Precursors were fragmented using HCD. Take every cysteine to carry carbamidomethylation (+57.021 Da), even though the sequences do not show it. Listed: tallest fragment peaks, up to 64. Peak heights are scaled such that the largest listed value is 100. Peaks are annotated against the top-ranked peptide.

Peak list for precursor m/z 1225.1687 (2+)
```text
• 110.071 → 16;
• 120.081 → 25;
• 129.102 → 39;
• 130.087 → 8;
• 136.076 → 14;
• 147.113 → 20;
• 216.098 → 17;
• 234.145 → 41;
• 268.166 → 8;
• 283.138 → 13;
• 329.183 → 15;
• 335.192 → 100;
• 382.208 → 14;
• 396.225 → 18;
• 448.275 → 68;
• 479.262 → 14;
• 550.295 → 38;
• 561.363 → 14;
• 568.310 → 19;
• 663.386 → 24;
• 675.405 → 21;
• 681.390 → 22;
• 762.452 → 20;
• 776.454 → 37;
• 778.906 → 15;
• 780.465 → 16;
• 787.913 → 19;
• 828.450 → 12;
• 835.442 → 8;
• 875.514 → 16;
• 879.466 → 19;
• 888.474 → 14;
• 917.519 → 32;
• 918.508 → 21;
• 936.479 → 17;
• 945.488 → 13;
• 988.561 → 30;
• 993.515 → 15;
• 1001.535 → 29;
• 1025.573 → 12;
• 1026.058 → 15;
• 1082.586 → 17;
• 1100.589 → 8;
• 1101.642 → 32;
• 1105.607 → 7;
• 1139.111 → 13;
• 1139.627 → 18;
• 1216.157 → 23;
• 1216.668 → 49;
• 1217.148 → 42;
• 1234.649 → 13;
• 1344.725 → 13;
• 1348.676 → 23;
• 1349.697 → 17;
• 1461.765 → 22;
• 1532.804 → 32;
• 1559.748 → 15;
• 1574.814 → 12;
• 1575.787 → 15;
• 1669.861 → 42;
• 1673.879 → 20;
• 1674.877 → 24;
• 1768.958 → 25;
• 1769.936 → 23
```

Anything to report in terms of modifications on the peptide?
Modifications to report: none.

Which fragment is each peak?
[(147.113, "y1 +K"), (234.145, "y2 +S"), (335.192, "y3 +T"), (448.275, "y4 +I"), (561.363, "y5 +I"), (675.405, "y6 +N"), (776.454, "y7 +T"), (875.514, "y8 +V"), (1105.607, "y10 +TE"), (1234.649, "y11 +E"), (1348.676, "y12 +N"), (1461.765, "y13 +L"), (1532.804, "y14 +A"), (1669.861, "y15 +H"), (835.442, "y15++"), (1768.958, "y16 +V"), (1025.573, "y19++ +PAI"), (1082.586, "y21++ +GG"), (1139.111, "y22++ +L"), (568.310, "b7"), (681.390, "b8 +I"), (780.465, "b9 +V"), (917.519, "b10 +H"), (988.561, "b11 +A"), (1101.642, "b12 +L"), (1344.725, "b14 +NE"), (1574.814, "b16 +TE"), (787.913, "b16++"), (1673.879, "b17 +V"), (1001.535, "b20++ +TNI"), (129.102, "y1-H2O"), (130.087, "y1-NH3"), (268.166, "b3-H2O"), (382.208, "b5-H2O"), (479.262, "b6-H2O"), (550.295, "b7-H2O"), (663.386, "b8-H2O"), (762.452, "b9-H2O"), (778.906, "b16-H2O++"), (828.450, "b17-H2O++"), (879.466, "b18-NH3++"), (936.479, "b19-NH3++"), (1216.157, "precursor-H2O++"), (1216.668, "precursor-NH3++"), (216.098, "int TN"), (283.138, "int GGPA"), (329.183, "int TNI"), (110.071, "imm(H)"), (1674.877, "b17 iso1")]

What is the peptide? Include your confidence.
ATLGGPAIVHALNETEVTNIITSK - 99%

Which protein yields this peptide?
Fatty acid CoA ligase Acsl3 (ACSL3, O95573), residues 191 to 214.